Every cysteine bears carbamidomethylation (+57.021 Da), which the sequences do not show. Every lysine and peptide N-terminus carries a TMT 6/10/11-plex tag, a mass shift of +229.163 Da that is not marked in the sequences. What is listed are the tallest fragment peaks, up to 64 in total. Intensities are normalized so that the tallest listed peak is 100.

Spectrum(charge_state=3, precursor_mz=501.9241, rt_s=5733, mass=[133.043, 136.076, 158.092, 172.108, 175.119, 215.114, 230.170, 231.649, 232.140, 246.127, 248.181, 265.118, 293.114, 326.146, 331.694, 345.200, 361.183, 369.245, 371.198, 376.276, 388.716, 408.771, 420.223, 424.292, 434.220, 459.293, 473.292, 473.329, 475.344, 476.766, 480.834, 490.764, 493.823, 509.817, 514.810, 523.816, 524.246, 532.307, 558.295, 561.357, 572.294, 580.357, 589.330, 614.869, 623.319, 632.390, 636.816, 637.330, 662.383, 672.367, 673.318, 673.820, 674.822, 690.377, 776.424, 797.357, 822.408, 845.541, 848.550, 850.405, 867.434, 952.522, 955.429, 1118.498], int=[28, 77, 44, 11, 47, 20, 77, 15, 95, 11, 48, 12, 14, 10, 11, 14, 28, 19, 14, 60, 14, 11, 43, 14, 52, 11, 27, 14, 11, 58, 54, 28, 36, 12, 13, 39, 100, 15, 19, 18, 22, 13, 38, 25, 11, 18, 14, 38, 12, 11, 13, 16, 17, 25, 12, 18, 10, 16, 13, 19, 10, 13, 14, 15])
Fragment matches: {"Imm-C(cam)": 133.043, "Imm-Y": 136.076, "y1-NH3": 158.092, "y1": 175.119, "y2-NH3": 215.114, "intact tag": 230.170, "y2": 232.140, "int. YQ[Deamidated]-CO": 265.118, "int. YQ[Deamidated]": 293.114, "b4-H2O²⁺": 345.200, "y3": 361.183, "b5²⁺": 434.220, "b6²⁺": 490.764, "y4": 524.246, "b2-NH3": 532.307, "b7²⁺": 572.294, "b3-NH3": 589.330, "b8²⁺": 636.816, "y5": 637.330, "b4-NH3": 690.377, "y6": 797.357, "b5-NH3": 850.405, "b5": 867.434, "y8": 955.429, "y9": 1118.498}
Potential peptides:
1. RYGTCIYQ[Deamidated]GR 99%
Precursor error: +0.1 ppm
Explained intensity: 52%
Bonds covered: 8 of 9
Measured neutral mass: 1502.750 Da
Order not fixed by the main ion series: G3-T4

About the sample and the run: This one is from Homo sapiens. Recorded for this sample: material: lung tissue; clinical group: never-smoker lung adenocarcinoma without EGFR or ALK alteration; extract: tryptic peptides, high-pH reversed-phase fraction, global proteome; fraction: 9. Proteolysis was carried out with trypsin. MS/MS on Q Exactive, fragmentation by HCD.